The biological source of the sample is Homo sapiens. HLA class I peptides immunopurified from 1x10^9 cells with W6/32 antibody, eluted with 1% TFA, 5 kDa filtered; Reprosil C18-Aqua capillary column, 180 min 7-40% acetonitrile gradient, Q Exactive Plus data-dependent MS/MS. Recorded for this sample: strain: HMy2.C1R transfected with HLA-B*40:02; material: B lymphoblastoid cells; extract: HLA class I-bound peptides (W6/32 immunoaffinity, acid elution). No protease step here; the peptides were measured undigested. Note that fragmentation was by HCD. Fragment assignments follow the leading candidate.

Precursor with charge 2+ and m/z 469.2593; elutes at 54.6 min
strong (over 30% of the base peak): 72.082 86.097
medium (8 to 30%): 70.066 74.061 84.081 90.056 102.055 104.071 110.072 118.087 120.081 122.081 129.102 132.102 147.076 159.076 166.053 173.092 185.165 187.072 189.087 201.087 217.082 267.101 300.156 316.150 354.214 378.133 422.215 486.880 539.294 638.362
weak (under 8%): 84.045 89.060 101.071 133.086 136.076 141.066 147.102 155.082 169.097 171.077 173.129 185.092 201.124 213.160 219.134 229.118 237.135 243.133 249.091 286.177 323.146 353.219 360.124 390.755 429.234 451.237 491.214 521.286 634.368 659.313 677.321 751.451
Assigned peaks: y1 at 118.087; y3 at 354.214; y5 at 539.294; y6 at 638.362; y7 at 751.451; b2 at 187.072; b3 at 300.156; a2 at 159.076; int(NAH) at 323.146; int(VNAH) at 422.215; immonium V at 72.082; immonium L/I at 86.097; immonium H at 110.072
ID: ADLVNAHVV
P(correct): 0.98
Molecular formula: C41H68N12O13 | Theoretical neutral mass: 936.5029 Da | Mass error: +1.2 ppm | Matched intensity: 37% | Bonds covered: 5 of 8 | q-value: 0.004 | Source protein: Uridine 5'-monophosphate synthase (UMPS, P11172) | Protein positions: 337-345 | Observed mass: 936.504 Da | Stretches of unproven order: A1-D2, N5-A6, H7-V8